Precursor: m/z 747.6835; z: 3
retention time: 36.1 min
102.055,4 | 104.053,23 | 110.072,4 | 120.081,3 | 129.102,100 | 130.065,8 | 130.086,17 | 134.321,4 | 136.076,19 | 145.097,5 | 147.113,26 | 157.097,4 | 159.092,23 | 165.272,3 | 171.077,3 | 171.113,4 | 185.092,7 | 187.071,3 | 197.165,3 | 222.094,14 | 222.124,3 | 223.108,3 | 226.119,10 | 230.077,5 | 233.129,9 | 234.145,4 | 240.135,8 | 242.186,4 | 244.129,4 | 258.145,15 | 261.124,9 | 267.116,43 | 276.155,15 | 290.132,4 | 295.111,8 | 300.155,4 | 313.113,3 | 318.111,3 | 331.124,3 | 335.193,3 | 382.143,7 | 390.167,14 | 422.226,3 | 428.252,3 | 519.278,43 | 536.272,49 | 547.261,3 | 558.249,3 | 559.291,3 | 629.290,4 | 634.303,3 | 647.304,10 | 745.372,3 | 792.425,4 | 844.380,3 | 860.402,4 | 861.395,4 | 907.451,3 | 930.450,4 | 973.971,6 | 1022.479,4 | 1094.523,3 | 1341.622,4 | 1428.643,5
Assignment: MYSPSEQEERSIAVDPSTSK
Match confidence: 90%
Other possibilities: -
Modified residues: none | Precursor mass error: +0.9 ppm | Intensity explained: 50% | Bond coverage: 8 of 19 | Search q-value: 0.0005 | Source protein: A-kinase anchor protein 9 (Akap9, Q70FJ1) | Taxon: Mus musculus | Residues the ladder does not order: M1-Y2, P4-V14
Fragment matches:
- Imm-E, 102.055
- Imm-M, 104.053
- y1-H2O+, 129.102
- y1-NH3+, 130.086
- Imm-Y, 136.076
- y1+, 147.113
- y2+, 234.145
- a2+, 267.116
- b2+, 295.111
- y3+, 335.193
- b3+, 382.143
- y4+, 422.226
- y5+, 519.278
- y6+, 634.303
- y17++, 930.450
- y18++, 973.971
Likely interfering peptide: KLGEMWNNTAADDKQPYEK [z=3] - b2+ 242.186, y2+ 276.155, b4+ 428.252, y4+ 536.272, b5+ 559.291, b6+ 745.372, y6+ 792.425, y7+ 907.451, y8+ 1022.479

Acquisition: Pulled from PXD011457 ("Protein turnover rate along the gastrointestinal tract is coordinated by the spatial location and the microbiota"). The origin of the sample is Mus musculus. Conditions of this sample: fraction: SAX fraction pH 3. The digestion used trypsin. Method used for fragmentation: HCD.